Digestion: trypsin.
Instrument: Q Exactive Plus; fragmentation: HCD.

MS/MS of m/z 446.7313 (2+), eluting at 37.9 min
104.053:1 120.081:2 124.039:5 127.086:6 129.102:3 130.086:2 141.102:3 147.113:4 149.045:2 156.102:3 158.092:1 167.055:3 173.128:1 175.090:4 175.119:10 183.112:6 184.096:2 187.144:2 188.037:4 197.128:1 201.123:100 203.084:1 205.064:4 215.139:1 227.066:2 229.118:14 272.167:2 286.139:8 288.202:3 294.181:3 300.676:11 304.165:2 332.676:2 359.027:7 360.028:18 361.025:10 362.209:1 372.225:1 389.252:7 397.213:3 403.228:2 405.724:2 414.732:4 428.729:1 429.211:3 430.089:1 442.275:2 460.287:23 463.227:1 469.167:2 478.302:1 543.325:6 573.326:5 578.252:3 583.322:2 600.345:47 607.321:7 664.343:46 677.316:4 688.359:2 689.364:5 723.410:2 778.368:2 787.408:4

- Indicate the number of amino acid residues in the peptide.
  Length: 8 residues.

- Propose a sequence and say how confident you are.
  DLGM[Oxidation]ATLR
Conf.: 0.99

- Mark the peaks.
  175.12 is y1; 288.20 is y2; 389.25 is y3; 460.29 is y4; 607.32 is y5; 304.17 is y5++; 664.34 is y6; 332.68 is y6++; 229.12 is b2; 286.14 is b3; 158.09 is y1-NH3; 372.23 is y3-NH3; 442.28 is y4-H2O; 543.33 is y5-CH4SO; 272.17 is y5-CH4SO++; 600.35 is y6-CH4SO; 300.68 is y6-CH4SO++; 201.12 is a2; 414.73 is precursor-CH4SO++; 187.14 is int(TL-CO); 197.13 is int(TL-H2O); 205.06 is int(GM[Oxidation]); 215.14 is int(TL); 104.05 is imm(M)